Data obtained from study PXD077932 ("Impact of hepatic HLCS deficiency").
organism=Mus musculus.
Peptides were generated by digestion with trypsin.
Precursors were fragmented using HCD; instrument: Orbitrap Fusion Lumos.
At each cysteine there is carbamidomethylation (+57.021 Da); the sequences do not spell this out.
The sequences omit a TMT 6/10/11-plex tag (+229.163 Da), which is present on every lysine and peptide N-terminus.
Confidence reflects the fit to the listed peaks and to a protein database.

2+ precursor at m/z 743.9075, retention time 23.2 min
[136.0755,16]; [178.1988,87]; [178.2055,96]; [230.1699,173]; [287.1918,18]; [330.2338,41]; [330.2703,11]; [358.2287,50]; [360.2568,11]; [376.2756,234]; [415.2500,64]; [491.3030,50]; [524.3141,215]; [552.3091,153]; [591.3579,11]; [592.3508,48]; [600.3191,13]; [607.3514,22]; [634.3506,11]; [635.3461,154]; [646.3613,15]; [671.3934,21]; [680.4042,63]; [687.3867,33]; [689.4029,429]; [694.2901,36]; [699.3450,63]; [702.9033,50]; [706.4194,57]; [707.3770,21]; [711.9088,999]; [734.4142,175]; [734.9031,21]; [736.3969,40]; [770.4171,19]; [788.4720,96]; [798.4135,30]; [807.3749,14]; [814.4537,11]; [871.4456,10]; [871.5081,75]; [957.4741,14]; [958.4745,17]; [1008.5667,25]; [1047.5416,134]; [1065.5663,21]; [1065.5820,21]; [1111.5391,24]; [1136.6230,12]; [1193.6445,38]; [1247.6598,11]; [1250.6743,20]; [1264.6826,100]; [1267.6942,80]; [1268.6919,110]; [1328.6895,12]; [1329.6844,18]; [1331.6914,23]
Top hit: GAGHM[Oxidation]VPTDK
Probability correct: 99%
Chemical formula: C58[13C]8H109N15[15N]2O19S
Calculated monoisotopic mass: 1485.8015 Da
Error: -0.7 ppm
Share of listed intensity explained: 75%
From protein: Lysosomal protective protein (Ctsa, P16675)
Location: 448-457
Neutral mass: 1485.800 Da
What each peak is:
[136.0755,16] "none"; [178.1988,87] "none"; [178.2055,96] "none"; [230.1699,173] "whole tag"; [287.1918,18] "b1"; [330.2338,41] "a2"; [330.2703,11] "none"; [358.2287,50] "b2"; [360.2568,11] "none"; [376.2756,234] "y1"; [415.2500,64] "b3"; [491.3030,50] "y2"; [524.3141,215] "a4"; [552.3091,153] "b4"; [591.3579,11] "none"; [592.3508,48] "y3"; [600.3191,13] "none"; [607.3514,22] "none"; [634.3506,11] "none"; [635.3461,154] "b5-CH4SO"; [646.3613,15] "none"; [671.3934,21] "y4-H2O"; [680.4042,63] "none"; [687.3867,33] "none"; [689.4029,429] "y4"; [694.2901,36] "none"; [699.3450,63] "b5"; [702.9033,50] "none"; [706.4194,57] "none"; [707.3770,21] "none"; [711.9088,999] "precursor-CH4SO++"; [734.4142,175] "b6-CH4SO"; [734.9031,21] "precursor-H2O++"; [736.3969,40] "none"; [770.4171,19] "a6"; [788.4720,96] "y5"; [798.4135,30] "b6"; [807.3749,14] "none"; [814.4537,11] "none"; [871.4456,10] "none"; [871.5081,75] "y6-CH4SO"; [957.4741,14] "none"; [958.4745,17] "none"; [1008.5667,25] "y7-CH4SO"; [1047.5416,134] "b9-CH4SO"; [1065.5663,21] "none"; [1065.5820,21] "y8-CH4SO"; [1111.5391,24] "b9"; [1136.6230,12] "y9-CH4SO"; [1193.6445,38] "none"; [1247.6598,11] "none"; [1250.6743,20] "none"; [1264.6826,100] "none"; [1267.6942,80] "none"; [1268.6919,110] "none"; [1328.6895,12] "none"; [1329.6844,18] "none"; [1331.6914,23] "none"